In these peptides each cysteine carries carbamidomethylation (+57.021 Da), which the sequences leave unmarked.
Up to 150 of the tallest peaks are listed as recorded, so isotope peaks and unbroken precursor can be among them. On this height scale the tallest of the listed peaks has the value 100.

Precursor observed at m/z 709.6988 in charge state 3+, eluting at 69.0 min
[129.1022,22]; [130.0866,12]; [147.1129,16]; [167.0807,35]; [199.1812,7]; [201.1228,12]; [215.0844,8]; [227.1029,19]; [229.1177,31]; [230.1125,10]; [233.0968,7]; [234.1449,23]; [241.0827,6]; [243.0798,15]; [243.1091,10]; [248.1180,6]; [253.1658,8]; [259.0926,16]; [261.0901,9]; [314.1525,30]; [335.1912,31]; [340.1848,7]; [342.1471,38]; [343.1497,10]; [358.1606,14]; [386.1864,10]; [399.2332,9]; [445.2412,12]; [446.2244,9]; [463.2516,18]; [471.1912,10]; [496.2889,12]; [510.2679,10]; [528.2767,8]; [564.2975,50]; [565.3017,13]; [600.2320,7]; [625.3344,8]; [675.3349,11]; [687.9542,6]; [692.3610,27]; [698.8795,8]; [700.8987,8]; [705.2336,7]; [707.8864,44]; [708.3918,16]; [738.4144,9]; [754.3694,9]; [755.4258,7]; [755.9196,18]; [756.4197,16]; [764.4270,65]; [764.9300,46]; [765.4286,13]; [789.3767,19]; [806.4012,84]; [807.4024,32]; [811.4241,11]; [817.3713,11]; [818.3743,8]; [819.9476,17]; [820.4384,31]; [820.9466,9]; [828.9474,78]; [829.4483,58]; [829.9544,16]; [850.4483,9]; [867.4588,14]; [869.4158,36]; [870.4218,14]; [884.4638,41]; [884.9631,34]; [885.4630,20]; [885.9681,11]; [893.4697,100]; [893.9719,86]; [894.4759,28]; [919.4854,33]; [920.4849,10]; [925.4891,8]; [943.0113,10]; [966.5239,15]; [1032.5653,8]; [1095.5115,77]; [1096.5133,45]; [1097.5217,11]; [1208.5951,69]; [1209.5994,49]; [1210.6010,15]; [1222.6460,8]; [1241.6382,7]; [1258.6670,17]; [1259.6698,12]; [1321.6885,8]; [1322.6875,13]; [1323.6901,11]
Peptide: [-18.0106]-EMVEELRPEIINQTQTSK [70%]
Precursor neutral mass: 2126.075 Da
Marked peaks: 129.1022 [y1-H2O] | 130.0866 [y1-NH3] | 147.1129 [y1] | 201.1228 [int. VE-CO] | 215.0844 [a2] | 227.1029 [int. PE] | 229.1177 [int. VE] | 230.1125 [int. QT] | 234.1449 [y2] | 241.0827 [int. EE-H2O] | 243.0798 [b2] | 243.1091 [int. NQ] | 259.0926 [int. EE] | 314.1525 [a3] | 335.1912 [y3] | 340.1848 [int. PEI] | 342.1471 [b3] | 343.1497 [b3 isotope] | 358.1606 [int. VEE] | 399.2332 [int. ELR] | 445.2412 [y4-H2O] | 446.2244 [y4-NH3] | 463.2516 [y4] | 471.1912 [b4] | 496.2889 [int. ELRP] | 528.2767 [int. EELR] | 564.2975 [y5] | 565.3017 [y5 isotope] | 600.2320 [b5] | 675.3349 [y6-NH3] | 692.3610 [y6] | 698.8795 [y12-H2O^2] | 707.8864 [y12^2] | 708.3918 [y12^2 isotope] | 755.4258 [y13-H2O^2] | 755.9196 [y13-NH3^2] | 756.4197 [y13-NH3^2 isotope] | 764.4270 [y13^2] | 764.9300 [y13^2 isotope] | 765.4286 [y13^2 2nd isotope] | 789.3767 [y7-NH3] | 806.4012 [y7] | 807.4024 [y7 isotope] | 819.9476 [y14-H2O^2] | 820.4384 [y14-NH3^2] | 820.9466 [y14-NH3^2 isotope] | 828.9474 [y14^2] | 829.4483 [y14^2 isotope] | 829.9544 [y14^2 2nd isotope] | 869.4158 [b7] | 870.4218 [b7 isotope] | 884.4638 [y15-H2O^2] | 884.9631 [y15-H2O^2 isotope] | 885.4630 [y15-H2O^2 2nd isotope] | 885.9681 [y15-H2O^2 3rd isotope] | 893.4697 [y15^2] | 893.9719 [y15^2 isotope] | 894.4759 [y15^2 2nd isotope] | 919.4854 [y8] | 920.4849 [y8 isotope] | 943.0113 [y16^2] | 1032.5653 [y9] | 1095.5115 [b9] | 1096.5133 [b9 isotope] | 1097.5217 [b9 2nd isotope] | 1208.5951 [b10] | 1209.5994 [b10 isotope] | 1210.6010 [b10 2nd isotope] | 1241.6382 [y11-NH3] | 1258.6670 [y11] | 1259.6698 [y11 isotope] | 1321.6885 [b11] | 1322.6875 [b11 isotope] | 1323.6901 [b11 2nd isotope]

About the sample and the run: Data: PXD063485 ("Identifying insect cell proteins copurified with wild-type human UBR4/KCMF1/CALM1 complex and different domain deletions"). Origin (species): Trichoplusia ni. Experimental condition: strain: High Five cells; material: purified recombinant human UBR4/KCMF1/CALM1 complex with copurified insect proteins; extract: HisTrap affinity and size-exclusion purification. The proteins had been digested by trypsin. How were the spectra acquired? On Orbitrap Exploris 480, using HCD.